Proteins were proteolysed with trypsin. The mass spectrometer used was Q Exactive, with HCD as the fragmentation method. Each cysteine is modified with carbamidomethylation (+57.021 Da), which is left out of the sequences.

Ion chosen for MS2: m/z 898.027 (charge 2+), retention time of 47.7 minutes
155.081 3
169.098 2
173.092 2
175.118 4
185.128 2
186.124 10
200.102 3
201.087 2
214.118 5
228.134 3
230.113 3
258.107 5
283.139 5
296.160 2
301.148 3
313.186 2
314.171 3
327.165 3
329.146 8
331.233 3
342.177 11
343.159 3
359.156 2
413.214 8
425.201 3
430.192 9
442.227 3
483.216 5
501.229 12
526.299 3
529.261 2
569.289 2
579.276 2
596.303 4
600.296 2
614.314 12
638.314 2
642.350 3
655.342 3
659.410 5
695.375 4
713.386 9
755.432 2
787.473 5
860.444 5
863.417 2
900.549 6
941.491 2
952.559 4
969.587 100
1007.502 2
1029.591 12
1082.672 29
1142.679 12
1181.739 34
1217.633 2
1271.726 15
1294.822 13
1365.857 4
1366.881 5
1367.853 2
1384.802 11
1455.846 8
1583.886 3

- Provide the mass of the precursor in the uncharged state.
  The value is 1794.039 Da, the product of (m/z − 1.00728) and 2.

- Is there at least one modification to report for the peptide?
  No, nothing to report.

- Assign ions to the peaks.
  y1 (175.118); y9 (969.587); y10 (1082.672); y11 (1181.739); y12 (1294.822); y13 (1365.857); b2 (173.092); b3 (301.148); b4 (430.192); b5 (501.229); b6 (614.314); b7 (713.386); y9-NH3 (952.559); b2-H2O (155.081); b3-H2O (283.139); b5-H2O (483.216); b6-H2O (596.303); b7-H2O (695.375); AI internal (185.128); EA internal (201.087); TQ internal (230.113); QE internal (258.107); EAI-H2O internal (296.160); EAI internal (314.171); QEA internal (329.146); TQE internal (359.156); QEAI internal (442.227)

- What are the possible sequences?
  1) ATQEAIVLPPFVAIAVR: 99%

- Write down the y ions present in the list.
  y1, y9, y10, y11, y12 and y13.

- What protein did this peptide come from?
  Sucrose synthase (LOC104246100, A0A1U7YLM4, Nicotiana sylvestris), residues 75 to 91 (shared; other genes: 2).

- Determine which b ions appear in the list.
  b2, b3, b4, b5, b6 and b7.